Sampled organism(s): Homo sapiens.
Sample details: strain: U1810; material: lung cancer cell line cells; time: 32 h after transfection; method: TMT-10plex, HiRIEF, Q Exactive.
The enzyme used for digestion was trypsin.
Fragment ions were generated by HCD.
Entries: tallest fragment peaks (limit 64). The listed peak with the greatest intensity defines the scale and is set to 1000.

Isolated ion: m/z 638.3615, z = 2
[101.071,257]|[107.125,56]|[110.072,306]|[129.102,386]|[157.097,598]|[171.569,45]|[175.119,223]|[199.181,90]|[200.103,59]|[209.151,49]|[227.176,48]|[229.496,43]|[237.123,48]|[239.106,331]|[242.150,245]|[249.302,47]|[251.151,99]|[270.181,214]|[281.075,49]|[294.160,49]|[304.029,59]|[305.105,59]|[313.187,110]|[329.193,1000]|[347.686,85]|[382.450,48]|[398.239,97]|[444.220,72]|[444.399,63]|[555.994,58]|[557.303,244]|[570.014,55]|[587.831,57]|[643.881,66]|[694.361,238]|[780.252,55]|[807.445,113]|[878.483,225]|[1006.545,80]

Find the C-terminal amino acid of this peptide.
Arginine, i.e. R.

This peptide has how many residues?
11 amino acid residues.

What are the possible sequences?
(+43.01)-LLQALHIDGPR (almost certain)

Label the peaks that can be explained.
immonium Q at 101.071, immonium H at 110.072, a1 at 129.102, b1 at 157.097, y1 at 175.119, QA internal at 200.103, LQ internal at 242.150, LH internal at 251.151, b2 at 270.181, LQA internal at 313.187, y3 at 329.193, y6 2+ at 347.686, b3 at 398.239, y4 at 444.220, y5 at 557.303, y6 at 694.361, y7 at 807.445, y8 at 878.483, y9 at 1006.545